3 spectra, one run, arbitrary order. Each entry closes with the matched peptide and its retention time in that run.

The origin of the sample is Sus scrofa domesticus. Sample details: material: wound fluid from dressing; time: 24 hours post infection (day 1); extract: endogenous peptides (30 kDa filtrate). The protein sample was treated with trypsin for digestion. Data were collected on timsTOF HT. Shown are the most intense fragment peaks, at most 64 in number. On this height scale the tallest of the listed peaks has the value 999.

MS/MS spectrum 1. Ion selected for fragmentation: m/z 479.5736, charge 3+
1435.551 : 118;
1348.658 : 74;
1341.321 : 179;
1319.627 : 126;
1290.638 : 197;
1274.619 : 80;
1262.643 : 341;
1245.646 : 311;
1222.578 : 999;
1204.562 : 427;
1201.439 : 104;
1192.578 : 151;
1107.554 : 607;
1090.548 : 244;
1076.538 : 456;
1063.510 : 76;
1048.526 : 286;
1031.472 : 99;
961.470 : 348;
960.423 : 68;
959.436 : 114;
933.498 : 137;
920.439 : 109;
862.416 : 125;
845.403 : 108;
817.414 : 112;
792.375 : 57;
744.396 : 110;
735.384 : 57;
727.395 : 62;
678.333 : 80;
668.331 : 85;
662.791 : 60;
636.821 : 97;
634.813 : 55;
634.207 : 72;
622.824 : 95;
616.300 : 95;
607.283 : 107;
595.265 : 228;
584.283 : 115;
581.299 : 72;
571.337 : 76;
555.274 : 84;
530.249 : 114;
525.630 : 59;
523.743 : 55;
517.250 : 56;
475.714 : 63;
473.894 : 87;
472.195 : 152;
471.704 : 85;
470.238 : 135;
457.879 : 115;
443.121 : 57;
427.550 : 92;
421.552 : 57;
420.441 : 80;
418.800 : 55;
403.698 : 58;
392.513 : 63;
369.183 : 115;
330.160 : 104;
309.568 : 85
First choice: TLDPEHKGQQGVQ, probability 0.95
Explained peaks:
| m/z | ion |
|---|---|
| 616.30 | y6 |
| 744.40 | y7 |
| 1107.55 | y10 |
| 1222.58 | y11 |
| 668.33 | y12++ |
| 330.16 | b3 |
| 1290.64 | b12 |
| 1204.56 | y11-H2O |
| 636.82 | b12-H2O++ |
| 1262.64 | a12 |
| 473.89 | precursor-NH3+++ |
tR = 6.6 min

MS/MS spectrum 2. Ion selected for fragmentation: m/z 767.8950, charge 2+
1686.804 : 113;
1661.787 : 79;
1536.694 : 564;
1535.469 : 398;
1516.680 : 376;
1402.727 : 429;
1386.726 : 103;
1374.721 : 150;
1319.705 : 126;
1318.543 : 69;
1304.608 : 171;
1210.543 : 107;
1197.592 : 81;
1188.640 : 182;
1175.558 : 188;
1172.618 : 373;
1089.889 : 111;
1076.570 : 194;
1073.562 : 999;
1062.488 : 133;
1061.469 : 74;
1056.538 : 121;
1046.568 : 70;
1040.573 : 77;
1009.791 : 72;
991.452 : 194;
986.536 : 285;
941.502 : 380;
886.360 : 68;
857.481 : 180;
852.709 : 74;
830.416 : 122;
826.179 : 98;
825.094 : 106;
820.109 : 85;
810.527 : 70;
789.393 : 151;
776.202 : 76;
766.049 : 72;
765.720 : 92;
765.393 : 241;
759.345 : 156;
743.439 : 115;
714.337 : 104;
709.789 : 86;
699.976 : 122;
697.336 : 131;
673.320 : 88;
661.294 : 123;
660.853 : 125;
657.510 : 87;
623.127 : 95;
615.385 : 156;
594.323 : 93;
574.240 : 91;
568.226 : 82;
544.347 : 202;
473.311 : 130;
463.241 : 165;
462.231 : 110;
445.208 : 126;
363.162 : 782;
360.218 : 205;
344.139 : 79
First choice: SQFVSENQAALKVN, probability 0.99
Explained peaks:
| m/z | ion |
|---|---|
| 360.22 | y3 |
| 473.31 | y4 |
| 544.35 | y5 |
| 615.39 | y6 |
| 743.44 | y7 |
| 857.48 | y8 |
| 986.54 | y9 |
| 1073.56 | y10 |
| 1172.62 | y11 |
| 1319.71 | y12 |
| 363.16 | b3 |
| 462.23 | b4 |
| 991.45 | b9 |
| 1062.49 | b10 |
| 1175.56 | b11 |
| 1402.73 | b13 |
| 1056.54 | y10-NH3 |
| 445.21 | b4-NH3 |
| 661.29 | b6-NH3 |
tR = 19.3 min

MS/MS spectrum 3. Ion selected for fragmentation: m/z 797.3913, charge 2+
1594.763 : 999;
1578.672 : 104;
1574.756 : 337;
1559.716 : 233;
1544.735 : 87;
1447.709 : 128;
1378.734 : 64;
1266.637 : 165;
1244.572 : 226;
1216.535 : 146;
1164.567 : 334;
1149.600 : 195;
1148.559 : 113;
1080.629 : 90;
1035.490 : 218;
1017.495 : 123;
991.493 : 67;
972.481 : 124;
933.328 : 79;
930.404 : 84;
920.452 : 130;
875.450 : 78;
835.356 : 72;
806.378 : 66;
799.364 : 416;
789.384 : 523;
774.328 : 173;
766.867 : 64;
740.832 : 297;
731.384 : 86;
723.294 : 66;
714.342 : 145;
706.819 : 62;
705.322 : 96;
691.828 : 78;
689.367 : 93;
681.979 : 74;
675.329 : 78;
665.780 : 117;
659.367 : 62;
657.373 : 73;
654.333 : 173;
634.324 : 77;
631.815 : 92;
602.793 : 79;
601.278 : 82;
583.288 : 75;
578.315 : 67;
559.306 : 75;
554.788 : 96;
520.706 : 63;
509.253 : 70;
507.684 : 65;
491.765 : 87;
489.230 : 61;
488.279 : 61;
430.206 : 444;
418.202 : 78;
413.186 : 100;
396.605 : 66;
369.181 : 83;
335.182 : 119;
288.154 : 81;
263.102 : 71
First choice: IMGGSLDAKGSFPWQ, probability 0.99
Explained peaks:
| m/z | ion |
|---|---|
| 430.21 | y3 |
| 920.45 | y8 |
| 1035.49 | y9 |
| 1148.56 | y10 |
| 675.33 | y13++ |
| 1017.50 | b11 |
| 509.25 | b11++ |
| 1164.57 | b12 |
| 1447.71 | b14 |
| 413.19 | y3-NH3 |
tR = 32.2 min